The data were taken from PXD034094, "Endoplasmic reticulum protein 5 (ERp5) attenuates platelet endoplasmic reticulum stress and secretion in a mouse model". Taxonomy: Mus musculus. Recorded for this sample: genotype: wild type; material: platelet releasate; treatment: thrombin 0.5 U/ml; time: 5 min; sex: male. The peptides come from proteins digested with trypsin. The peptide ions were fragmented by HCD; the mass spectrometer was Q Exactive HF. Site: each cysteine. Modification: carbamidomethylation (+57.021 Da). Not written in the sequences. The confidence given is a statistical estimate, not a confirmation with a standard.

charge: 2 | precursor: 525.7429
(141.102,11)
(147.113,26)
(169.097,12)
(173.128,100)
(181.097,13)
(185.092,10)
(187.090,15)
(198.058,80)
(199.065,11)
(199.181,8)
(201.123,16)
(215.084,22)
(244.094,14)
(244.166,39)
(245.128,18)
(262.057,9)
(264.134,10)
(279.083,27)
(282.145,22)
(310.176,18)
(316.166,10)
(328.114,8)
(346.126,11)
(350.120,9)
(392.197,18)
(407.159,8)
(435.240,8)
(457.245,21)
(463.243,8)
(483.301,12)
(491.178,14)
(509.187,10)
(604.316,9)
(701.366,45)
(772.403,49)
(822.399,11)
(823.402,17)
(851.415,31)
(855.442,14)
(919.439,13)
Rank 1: MM(ox)APFFYK
Reliability: 95%
Close rivals: none found
Modified residues: oxidation on M2; Elemental formula: C51H71N9O11S2; Error: -0.2 ppm; Explained intensity: 35%; Source protein: Plasma protease C1 inhibitor (Serping1, P97290); Protein's organism: Mus musculus; Measured neutral mass: 1049.471 Da
Assigned peaks:
mz,ion
147.113,y1 +K
310.176,y2 +Y
457.245,y3 +F
604.316,y4 +F
701.366,y5 +P
772.403,y6 +A
919.439,y7 +M(ox)
279.083,b2 +MM(ox)
350.120,b3 +A
855.442,y7-CH4SO
215.084,b2-CH4SO
316.166,internal APF
392.197,internal PFF